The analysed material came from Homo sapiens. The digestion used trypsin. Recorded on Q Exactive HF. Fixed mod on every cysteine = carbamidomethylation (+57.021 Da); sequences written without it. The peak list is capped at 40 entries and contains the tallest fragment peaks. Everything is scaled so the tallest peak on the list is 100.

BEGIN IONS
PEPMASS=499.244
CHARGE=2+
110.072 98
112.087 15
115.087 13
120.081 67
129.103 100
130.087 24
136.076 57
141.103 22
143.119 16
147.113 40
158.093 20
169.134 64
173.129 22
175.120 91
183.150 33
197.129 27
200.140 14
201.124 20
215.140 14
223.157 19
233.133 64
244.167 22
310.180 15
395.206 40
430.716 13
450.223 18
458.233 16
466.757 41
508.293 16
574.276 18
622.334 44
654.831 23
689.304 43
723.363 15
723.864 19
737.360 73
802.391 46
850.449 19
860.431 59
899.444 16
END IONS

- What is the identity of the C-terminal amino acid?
  That is arginine (R).

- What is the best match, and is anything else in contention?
  M[Oxidation]LDNLGYR (99%)

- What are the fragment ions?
  y1 = 175.120, y6 = 737.360, a2 = 233.133, imm Y = 136.076, y5 = 622.334, y3 = 395.206, b2-CH4SO = 197.129, y1-NH3 = 158.093, y7 = 850.449, y4 = 508.293, imm R-NH3 = 112.087